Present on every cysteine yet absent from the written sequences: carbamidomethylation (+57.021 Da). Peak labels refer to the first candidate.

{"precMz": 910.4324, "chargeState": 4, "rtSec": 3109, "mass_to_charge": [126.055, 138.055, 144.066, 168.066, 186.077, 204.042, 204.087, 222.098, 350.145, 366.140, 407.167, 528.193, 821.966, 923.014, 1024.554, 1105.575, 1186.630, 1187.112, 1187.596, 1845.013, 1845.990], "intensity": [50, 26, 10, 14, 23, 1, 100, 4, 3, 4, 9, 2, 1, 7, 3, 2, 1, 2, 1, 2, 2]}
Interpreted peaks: -
Interpretation: none found
Measured neutral mass: 3637.700 Da

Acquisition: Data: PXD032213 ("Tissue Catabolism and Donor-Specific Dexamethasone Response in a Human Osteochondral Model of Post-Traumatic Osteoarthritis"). Sample organism: Homo sapiens. Conditions of this sample: material: articular cartilage; clinical group: normal (Collins grade 0-1); treatment: no treatment; time: 21 days culture; medium: low-glucose phenol red-free DMEM. Proteins were proteolysed with trypsin. Spectra from Q Exactive HF-X, fragmentation method HCD.